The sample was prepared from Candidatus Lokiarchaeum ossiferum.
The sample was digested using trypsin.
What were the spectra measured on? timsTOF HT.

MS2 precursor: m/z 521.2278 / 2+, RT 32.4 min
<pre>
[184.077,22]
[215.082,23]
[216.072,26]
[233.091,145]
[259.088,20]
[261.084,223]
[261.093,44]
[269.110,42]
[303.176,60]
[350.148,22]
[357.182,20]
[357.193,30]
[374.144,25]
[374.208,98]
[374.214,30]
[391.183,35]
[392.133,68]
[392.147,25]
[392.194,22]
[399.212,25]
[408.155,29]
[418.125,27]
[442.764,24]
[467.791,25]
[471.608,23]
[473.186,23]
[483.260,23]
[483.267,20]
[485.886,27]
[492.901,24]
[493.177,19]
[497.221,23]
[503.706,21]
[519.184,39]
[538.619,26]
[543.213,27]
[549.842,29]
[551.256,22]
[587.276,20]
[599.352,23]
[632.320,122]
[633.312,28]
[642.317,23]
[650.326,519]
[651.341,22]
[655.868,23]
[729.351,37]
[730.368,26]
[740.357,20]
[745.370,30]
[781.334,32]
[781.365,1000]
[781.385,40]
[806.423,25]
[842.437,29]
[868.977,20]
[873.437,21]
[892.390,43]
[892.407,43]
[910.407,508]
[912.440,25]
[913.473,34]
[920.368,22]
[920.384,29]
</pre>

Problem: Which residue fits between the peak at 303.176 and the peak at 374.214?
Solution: Between the peaks lies a gap of 71.038, matching alanine (A), for which the residue mass is 71.037.

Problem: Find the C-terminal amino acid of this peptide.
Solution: R = arginine.

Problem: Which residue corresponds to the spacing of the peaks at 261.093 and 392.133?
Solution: Observed difference: 131.040. Matching residue: methionine (M). Residue mass: 131.040.

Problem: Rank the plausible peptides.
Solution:
* MEMEFAQR, 99%

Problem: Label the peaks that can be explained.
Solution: 233.091: a2; 261.093: b2; 303.176: y2; 357.193: y3-NH3; 374.214: y3; 391.183: y6^2; 392.133: b3; 632.320: y5-H2O; 650.326: y5; 781.365: y6; 892.390: y7-H2O; 910.407: y7